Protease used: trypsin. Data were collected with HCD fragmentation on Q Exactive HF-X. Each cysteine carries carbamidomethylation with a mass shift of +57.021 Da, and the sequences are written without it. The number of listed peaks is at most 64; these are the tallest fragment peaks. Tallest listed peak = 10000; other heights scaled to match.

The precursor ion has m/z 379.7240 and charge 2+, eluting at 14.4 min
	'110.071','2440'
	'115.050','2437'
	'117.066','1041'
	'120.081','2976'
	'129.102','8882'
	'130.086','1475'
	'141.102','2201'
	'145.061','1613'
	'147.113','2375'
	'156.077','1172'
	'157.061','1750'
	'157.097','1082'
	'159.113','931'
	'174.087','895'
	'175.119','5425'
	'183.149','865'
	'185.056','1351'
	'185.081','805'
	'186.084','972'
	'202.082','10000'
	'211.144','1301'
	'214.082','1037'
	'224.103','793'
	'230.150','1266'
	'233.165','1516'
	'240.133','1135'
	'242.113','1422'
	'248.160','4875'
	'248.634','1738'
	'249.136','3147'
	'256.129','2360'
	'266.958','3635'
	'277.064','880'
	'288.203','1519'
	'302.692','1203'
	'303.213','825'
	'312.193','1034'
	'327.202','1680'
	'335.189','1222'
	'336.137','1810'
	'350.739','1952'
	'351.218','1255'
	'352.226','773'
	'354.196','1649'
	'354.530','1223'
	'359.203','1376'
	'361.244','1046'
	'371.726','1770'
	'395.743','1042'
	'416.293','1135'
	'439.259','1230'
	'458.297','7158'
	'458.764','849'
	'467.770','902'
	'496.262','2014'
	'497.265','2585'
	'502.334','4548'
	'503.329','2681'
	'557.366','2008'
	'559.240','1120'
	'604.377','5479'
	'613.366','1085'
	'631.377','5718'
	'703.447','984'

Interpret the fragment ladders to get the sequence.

For precursor m/z 379.7240 and charge 2+: neutral mass 757.433 Da.

y series read C-terminus first; origin at water plus a proton (19.018):
y1 147.113: +128.095 = K
y2 248.160: +101.047 = T
y3 361.244: +113.084 = L/I
y4 458.297: +97.053 = P
y5 557.366: +99.069 = V
From the last y ion to the whole peptide (MH+): 201.07 = a gap consistent with N + S

The steps fix [201.07]VPLTK, where a mass stands for residues that they leave open. Mass does not tell L from I, so L stands for either.

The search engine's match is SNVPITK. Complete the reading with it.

The gap of 201.07 is SN, calculated 201.075.
The peptide's calculated mass is 757.433 Da.

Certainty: near certain, 99%
Interpreted peaks: 129.102: y1-H2O; 130.086: y1-NH3; 147.113: y1; 174.087: a2; 185.056: b2-NH3; 202.082: b2; 230.150: y2-H2O; 248.160: y2; 312.193: internal-PIT; 327.202: y6-H2O 2+; 361.244: y3; 458.297: y4; 557.366: y5